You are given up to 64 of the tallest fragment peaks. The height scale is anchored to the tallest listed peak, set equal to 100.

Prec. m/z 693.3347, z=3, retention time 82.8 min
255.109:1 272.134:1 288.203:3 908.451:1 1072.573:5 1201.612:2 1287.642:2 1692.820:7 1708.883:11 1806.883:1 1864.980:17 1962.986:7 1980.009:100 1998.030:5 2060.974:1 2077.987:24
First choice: DRPLS[+79.9663]VEEERELQELR [0.90]
PTMs: phosphorylation on S5
Formula: C83H141N26O34P
Monoisotopic mass: 2076.9841 Da
Precursor mass error: -0.9 ppm
Bonds covered: 5 of 15
Observed mass: 2076.982 Da
Specificity: one end was not made by the enzyme
Stretches of unproven order: P3-E7, E9-E14, L15-R16
Identified fragments:
255.109 1 b2-NH3
272.134 1 b2
288.203 3 y2
908.451 1 b8-H3PO4
1072.573 5 y8
1201.612 2 y9
1287.642 2 ?
1692.820 7 b14-H3PO4
1708.883 11 y14-H3PO4
1806.883 1 y14
1864.980 17 y15-H3PO4
1962.986 7 y15
1980.009 100 ?
1998.030 5 ?
2060.974 1 ?
2077.987 24 prec

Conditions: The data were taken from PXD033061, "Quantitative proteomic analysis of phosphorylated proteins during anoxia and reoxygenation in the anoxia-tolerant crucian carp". The biological source of the sample is Carassius carassius. Recorded for this sample: material: brain; extract: phosphopeptides (TiO2 enrichment). Proteolysis: trypsin. Spectra from Q Exactive.